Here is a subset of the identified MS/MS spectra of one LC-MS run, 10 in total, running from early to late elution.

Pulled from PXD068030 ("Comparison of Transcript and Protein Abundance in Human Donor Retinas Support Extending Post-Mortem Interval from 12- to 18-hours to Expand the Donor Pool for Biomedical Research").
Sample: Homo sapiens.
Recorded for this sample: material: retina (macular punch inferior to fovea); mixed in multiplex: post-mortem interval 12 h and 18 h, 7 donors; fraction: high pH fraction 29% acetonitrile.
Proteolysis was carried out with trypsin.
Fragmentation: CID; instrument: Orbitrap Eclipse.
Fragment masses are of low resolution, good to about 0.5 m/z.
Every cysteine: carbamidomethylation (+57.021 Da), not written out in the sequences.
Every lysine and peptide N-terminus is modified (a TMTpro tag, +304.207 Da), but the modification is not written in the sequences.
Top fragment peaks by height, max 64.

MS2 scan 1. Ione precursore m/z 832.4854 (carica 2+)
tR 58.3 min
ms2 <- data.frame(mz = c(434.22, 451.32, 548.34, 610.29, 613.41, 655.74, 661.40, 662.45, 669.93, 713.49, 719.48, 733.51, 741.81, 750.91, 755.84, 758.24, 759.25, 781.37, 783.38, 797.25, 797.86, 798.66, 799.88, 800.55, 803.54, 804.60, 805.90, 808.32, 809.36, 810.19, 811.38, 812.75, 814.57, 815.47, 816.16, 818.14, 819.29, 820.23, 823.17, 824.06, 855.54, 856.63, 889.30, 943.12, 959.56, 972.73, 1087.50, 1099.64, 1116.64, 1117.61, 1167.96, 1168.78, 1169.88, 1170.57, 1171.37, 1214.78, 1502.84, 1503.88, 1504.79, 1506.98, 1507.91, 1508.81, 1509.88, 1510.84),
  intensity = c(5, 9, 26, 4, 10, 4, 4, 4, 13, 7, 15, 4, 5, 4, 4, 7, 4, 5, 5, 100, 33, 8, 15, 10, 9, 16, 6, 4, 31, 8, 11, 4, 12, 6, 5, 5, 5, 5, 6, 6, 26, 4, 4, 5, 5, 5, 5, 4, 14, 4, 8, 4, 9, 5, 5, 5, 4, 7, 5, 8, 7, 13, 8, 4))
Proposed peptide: ENNFPPLPK
Probability: 99%
Ion assignments:
- 451.32: y1
- 548.34: y2 or b2
- 661.40: y3
- 662.45: b3
- 781.37: a4
- 809.36: b4
- 810.19: b4 M+1
- 855.54: y5
- 856.63: y5 M+1
- 1116.64: y7
- 1117.61: y7 M+1

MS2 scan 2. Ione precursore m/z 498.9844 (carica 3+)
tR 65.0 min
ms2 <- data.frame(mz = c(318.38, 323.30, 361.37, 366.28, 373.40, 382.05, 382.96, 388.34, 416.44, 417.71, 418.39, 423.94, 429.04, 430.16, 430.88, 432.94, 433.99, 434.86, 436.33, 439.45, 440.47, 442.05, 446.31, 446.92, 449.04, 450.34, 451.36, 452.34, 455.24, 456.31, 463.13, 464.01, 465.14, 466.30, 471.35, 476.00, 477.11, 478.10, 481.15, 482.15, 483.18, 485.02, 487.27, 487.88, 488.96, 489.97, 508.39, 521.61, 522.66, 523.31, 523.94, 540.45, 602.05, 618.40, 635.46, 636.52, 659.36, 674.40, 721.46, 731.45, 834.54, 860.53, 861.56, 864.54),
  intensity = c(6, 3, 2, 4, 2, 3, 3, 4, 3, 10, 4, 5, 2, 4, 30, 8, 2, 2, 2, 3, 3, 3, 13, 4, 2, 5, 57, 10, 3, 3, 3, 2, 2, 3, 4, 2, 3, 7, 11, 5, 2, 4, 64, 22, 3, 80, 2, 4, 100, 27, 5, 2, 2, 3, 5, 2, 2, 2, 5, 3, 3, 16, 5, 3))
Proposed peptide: AIEIELAK
Probability: 98%
Ion assignments:
- 430.88: b5++
- 451.36: y1
- 452.34: y1 M+1
- 487.27: b6++
- 523.31: b7++
- 635.46: y3
- 636.52: y3 M+1
- 731.45: b4
- 860.53: b5
- 861.56: b5 M+1

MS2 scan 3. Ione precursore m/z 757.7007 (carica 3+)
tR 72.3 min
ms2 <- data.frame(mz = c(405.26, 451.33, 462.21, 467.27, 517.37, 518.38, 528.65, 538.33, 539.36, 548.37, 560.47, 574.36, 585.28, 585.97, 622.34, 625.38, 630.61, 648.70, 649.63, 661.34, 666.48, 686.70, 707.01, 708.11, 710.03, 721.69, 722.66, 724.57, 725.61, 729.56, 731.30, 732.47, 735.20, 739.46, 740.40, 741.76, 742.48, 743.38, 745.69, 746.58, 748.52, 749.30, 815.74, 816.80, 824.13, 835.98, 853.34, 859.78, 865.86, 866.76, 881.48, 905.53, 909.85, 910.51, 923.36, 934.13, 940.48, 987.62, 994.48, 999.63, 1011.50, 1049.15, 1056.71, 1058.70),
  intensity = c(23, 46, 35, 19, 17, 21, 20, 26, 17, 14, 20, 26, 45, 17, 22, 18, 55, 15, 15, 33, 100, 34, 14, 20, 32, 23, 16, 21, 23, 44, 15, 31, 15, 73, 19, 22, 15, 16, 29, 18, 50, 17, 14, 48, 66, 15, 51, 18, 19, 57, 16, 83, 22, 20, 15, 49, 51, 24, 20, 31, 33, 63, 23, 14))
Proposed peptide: DAGIYYCLASNNYGMVR
Probability: 99%
Ion assignments:
- 405.26: y3
- 462.21: y4
- 548.37: b3
- 625.38: y5
- 630.61: b8++
- 661.34: b4
- 666.48: b9++
- 710.03: b10++
- 724.57: y12++
- 739.46: y6
- 740.40: y6 M+1
- 824.13: b12++
- 853.34: y7
- 905.53: b13++
- 934.13: b14++
- 940.48: y8
- 987.62: b6
- 999.63: b15++
- 1011.50: y9
- 1049.15: b16++

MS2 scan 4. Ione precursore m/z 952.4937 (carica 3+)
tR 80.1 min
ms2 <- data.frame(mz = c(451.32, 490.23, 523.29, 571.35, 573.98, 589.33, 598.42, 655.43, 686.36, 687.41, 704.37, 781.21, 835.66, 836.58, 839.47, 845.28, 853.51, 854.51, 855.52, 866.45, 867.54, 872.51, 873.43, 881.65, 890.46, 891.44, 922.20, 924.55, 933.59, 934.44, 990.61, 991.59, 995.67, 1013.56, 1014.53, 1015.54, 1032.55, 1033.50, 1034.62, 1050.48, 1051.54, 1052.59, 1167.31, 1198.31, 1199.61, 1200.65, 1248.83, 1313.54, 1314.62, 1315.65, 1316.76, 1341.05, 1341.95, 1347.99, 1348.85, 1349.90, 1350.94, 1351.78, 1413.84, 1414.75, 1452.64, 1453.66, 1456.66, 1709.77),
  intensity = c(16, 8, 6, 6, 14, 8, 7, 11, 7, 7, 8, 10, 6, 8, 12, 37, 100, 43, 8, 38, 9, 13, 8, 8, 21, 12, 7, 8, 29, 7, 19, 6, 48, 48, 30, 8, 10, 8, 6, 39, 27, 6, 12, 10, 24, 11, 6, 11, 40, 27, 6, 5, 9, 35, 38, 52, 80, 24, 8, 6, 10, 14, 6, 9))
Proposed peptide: GVILTSDRPGVFSAGLDLTEMCGR
Probability: 99%
Ion assignments:
- 523.29: y4
- 573.98: b8++
- 655.43: y12++
- 687.41: b4
- 866.45: y7
- 867.54: y7 M+1
- 872.51: b15-H2O++
- 881.65: b15++
- 924.55: y17-H2O++
- 933.59: y17++
- 990.61: b7
- 991.59: b7 M+1
- 995.67: b17++
- 1167.31: b20++
- 1198.31: y22++
- 1341.05: b23++
- 1456.66: y13
- 1709.77: y16

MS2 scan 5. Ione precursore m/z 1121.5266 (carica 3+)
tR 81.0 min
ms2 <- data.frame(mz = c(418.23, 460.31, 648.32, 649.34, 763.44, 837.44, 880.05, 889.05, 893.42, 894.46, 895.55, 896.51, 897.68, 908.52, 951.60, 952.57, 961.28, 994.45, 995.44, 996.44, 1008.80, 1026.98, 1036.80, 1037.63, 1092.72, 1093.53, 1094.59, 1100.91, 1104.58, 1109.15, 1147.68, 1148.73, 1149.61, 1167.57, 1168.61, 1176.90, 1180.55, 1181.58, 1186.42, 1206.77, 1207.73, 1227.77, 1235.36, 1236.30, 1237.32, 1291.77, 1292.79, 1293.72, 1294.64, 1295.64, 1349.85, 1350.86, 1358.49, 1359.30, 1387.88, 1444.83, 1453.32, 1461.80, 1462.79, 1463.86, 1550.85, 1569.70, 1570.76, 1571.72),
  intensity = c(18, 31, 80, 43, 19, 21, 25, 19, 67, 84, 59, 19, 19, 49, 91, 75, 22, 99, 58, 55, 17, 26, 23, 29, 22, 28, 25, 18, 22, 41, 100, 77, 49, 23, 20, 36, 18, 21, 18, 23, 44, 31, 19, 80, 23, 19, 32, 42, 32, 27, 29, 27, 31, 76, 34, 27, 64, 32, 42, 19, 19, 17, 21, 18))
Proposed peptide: IGSSNMGPVGSGISGGMGSMNSVTGGMGMGLDR
Probability: 99%
Ion assignments:
- 418.23: b1
- 460.31: y4
- 648.32: y6
- 763.44: b5
- 893.42: y9
- 894.46: b6
- 895.55: b6 M+1
- 897.68: b17++
- 951.60: y20++ or b7
- 994.45: y10
- 995.44: y10 M+1
- 1036.80: y22++
- 1093.53: y11
- 1147.68: b9
- 1148.73: b9 M+1
- 1180.55: y12
- 1206.77: y26++
- 1235.36: y27++
- 1291.77: b11 or y28-H2O++
- 1292.79: b26++
- 1294.64: y13
- 1295.64: y13 M+1
- 1358.49: b27++
- 1444.83: y31++
- 1461.80: b13
- 1569.70: y16

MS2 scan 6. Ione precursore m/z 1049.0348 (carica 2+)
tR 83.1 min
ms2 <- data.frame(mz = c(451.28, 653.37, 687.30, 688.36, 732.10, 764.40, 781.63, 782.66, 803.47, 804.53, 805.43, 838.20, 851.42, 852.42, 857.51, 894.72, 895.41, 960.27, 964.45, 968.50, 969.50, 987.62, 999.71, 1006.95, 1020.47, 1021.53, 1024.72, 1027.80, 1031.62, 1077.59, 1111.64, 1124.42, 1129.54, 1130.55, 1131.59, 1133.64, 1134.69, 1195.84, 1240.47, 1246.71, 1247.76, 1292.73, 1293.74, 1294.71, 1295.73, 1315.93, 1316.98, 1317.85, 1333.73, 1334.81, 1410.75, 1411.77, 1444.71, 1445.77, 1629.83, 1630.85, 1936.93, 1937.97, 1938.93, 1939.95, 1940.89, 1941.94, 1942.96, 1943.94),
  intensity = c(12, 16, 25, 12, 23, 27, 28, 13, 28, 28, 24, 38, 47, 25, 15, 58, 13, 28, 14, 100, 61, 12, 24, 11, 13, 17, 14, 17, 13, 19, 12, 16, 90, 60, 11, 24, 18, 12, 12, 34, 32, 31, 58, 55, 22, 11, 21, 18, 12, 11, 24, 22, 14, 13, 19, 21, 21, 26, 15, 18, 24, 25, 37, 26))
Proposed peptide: YGQGFYLISPSEFER
Probability: 90%
Ion assignments:
- 451.28: y3
- 653.37: b3
- 764.40: y6
- 851.42: y7
- 852.42: y7 M+1
- 857.51: b5
- 964.45: y8
- 1020.47: b6
- 1077.59: y9
- 1133.64: b7
- 1134.69: b7 M+1
- 1240.47: y10
- 1246.71: b8
- 1247.76: b8 M+1
- 1333.73: b9
- 1334.81: b9 M+1
- 1444.71: y12
- 1445.77: y12 M+1
- 1629.83: y14
- 1630.85: y14 M+1

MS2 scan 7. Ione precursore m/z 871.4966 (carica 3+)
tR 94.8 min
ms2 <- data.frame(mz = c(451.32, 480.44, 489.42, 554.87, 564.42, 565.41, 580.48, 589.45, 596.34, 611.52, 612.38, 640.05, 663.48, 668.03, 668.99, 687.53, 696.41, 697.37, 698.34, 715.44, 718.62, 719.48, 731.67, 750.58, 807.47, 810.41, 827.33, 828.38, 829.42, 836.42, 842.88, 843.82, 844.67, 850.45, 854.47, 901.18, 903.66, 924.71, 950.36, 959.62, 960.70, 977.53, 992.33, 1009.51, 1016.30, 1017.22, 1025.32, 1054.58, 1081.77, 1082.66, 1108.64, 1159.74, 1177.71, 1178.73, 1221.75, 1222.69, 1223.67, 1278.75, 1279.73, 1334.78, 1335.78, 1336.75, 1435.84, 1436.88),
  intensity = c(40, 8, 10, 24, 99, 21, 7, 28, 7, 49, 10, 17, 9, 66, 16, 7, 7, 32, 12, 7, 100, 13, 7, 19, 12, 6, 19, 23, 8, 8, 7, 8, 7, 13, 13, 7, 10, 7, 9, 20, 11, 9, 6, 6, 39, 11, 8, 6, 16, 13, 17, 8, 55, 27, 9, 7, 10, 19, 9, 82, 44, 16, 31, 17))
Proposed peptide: ESLETLMLITPADSGSVLK
Probability: 99%
Ion assignments:
- 451.32: y1
- 489.42: b6++
- 554.87: b7++
- 564.42: y2
- 565.41: y2 M+1
- 580.48: y9-H2O++
- 589.45: y9++
- 611.52: b8++
- 640.05: y10++
- 663.48: y3
- 668.03: b9++
- 687.53: y11-H2O++
- 696.41: y11++
- 718.62: b10++
- 750.58: y4
- 807.47: y5
- 903.66: b14++
- 959.62: b6-H2O
- 960.70: b6-H2O M+1
- 977.53: b6
- 1009.51: y7
- 1016.30: b17-H2O++
- 1025.32: b17++
- 1081.77: b18++
- 1108.64: b7
- 1159.74: y9-H2O
- 1177.71: y9
- 1178.73: y9 M+1
- 1221.75: b8
- 1222.69: b8 M+1
- 1278.75: y10
- 1279.73: y10 M+1
- 1334.78: b9
- 1335.78: b9 M+1
- 1435.84: b10
- 1436.88: b10 M+1

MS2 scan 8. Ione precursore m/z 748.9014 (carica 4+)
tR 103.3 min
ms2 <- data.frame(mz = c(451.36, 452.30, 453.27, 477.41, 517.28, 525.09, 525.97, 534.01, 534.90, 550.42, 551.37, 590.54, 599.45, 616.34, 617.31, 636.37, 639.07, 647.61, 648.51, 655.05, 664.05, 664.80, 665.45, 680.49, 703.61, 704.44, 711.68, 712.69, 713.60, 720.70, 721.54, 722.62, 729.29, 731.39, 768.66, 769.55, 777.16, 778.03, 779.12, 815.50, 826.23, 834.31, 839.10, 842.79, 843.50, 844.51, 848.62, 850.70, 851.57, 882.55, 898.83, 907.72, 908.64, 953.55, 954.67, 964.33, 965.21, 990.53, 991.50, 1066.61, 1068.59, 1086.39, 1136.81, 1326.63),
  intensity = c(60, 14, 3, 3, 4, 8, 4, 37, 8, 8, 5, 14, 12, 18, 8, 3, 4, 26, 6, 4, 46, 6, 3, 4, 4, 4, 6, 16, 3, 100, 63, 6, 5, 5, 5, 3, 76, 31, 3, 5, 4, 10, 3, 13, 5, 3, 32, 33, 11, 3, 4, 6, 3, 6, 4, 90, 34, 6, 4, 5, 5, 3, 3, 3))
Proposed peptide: FVESDADEELLFNIPFTGNVK
Probability: 99%
Ion assignments:
- 451.36: y1
- 534.01: y7++
- 550.42: y2
- 590.54: y8++
- 599.45: b8++
- 647.61: y9++
- 664.05: b9++
- 680.49: b3
- 704.44: y4-NH3
- 720.70: b10++ or y10++
- 777.16: b11++
- 834.31: y12++
- 850.70: b12++
- 882.55: b5
- 953.55: b6
- 954.67: b6 M+1
- 964.33: b14++
- 1066.61: y7
- 1068.59: b7
- 1326.63: b9

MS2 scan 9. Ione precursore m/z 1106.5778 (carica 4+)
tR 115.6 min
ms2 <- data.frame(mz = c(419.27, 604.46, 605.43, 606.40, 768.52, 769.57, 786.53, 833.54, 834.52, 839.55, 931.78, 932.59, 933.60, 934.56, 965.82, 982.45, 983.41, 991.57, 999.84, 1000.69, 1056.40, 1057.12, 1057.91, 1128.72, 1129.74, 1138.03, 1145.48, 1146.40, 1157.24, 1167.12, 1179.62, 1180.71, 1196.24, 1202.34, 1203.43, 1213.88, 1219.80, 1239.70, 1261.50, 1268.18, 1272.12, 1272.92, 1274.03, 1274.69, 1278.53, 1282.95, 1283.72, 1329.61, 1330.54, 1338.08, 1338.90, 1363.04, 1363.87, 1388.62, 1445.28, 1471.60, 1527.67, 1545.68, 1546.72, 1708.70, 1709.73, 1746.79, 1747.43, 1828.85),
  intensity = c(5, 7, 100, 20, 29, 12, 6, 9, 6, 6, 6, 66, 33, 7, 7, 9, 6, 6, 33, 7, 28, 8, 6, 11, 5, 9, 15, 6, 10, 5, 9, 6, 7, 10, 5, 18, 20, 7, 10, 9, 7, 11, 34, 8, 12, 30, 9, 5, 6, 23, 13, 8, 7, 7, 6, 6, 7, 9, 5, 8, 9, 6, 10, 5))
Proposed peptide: NPFGLVPVLENSQGQLIYESAITCEYLDEAYPGK
Probability: 90%
Ion assignments:
- 419.27: b1
- 605.43: y3
- 606.40: y3 M+1
- 768.52: y4
- 769.57: y4 M+1
- 833.54: b5
- 834.52: b5 M+1
- 839.55: y5
- 932.59: b6
- 933.60: b6 M+1
- 999.84: b16++
- 1056.40: b17++
- 1128.72: b8
- 1129.74: b8 M+1
- 1138.03: b18++
- 1157.24: y17++
- 1179.62: y8-NH3
- 1180.71: y8-NH3 M+1
- 1202.34: b19++
- 1213.88: y18++ or a9
- 1272.12: b21-H2O++
- 1338.08: b22++
- 1363.04: y21++

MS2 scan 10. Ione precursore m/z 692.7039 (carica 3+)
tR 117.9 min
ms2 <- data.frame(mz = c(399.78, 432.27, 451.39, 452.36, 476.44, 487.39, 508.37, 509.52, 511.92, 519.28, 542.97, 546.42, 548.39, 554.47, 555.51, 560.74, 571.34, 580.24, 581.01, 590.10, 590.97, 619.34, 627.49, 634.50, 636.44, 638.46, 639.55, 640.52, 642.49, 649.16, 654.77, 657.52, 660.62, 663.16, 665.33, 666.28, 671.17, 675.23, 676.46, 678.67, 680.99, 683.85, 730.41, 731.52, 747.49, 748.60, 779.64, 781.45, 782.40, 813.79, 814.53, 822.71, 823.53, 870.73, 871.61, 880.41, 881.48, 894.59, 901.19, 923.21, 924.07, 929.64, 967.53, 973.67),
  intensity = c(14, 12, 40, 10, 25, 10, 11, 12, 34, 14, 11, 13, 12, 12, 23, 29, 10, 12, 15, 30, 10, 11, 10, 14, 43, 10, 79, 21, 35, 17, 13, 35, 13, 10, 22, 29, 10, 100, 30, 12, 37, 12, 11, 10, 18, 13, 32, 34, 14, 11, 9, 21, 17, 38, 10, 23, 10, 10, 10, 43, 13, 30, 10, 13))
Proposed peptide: ESIIFGASSVDFSLSGR
Probability: 90%
Ion assignments:
- 432.27: y4
- 519.28: y5
- 555.51: b8++
- 590.10: b9-H2O++
- 634.50: b3
- 639.55: b10-H2O++
- 665.33: y13++
- 666.28: y6
- 747.49: b4
- 779.64: b12++
- 781.45: y7
- 782.40: y7 M+1
- 870.73: b14-H2O++
- 880.41: y8
- 881.48: y8 M+1
- 894.59: b5
- 923.21: b15++
- 967.53: y9